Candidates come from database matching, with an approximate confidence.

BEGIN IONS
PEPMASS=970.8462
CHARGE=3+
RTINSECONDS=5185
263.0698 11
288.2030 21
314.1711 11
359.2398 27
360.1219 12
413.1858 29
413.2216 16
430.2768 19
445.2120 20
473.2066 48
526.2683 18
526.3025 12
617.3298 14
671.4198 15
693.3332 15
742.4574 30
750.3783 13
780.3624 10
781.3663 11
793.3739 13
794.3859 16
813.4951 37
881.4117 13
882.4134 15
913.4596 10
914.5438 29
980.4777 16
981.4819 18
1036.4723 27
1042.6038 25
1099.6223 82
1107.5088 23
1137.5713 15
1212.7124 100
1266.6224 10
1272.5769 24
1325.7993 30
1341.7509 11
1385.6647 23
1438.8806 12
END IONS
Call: M[Oxidation]DPIPSLGASTDAILAELGQTAAQIAALR (99%)
Chemical formula: C125H212N34O43S; Mass error: -0.0 ppm; Protein's organism: Cupriavidus necator; Neutral mass: 2909.517 Da
Peak annotations:
b2: 263.0698
y2: 288.2030
internal LAE: 314.1711
y3: 359.2398
b3: 360.1219
y4: 430.2768
a4: 445.2120
b4: 473.2066
y6: 671.4198
y7: 742.4574
y8: 813.4951
y9: 914.5438
y10: 1042.6038
y11: 1099.6223
y12: 1212.7124
b13: 1272.5769
y13: 1341.7509
b14: 1385.6647

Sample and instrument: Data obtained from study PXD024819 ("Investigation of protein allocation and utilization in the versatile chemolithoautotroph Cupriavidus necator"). The sample analysed here came from Cupriavidus necator H16. Recorded for this sample: strain: H16 (DSM 428); genome: GCA_000009285.2; material: whole cells; setting: chemostat steady state; medium: minimal medium, ammonium limitation (fructose carbon source); dilution rate: 0.25 per hour. Proteolytic enzyme: trypsin. Spectra from Q Exactive HF, fragmentation method HCD.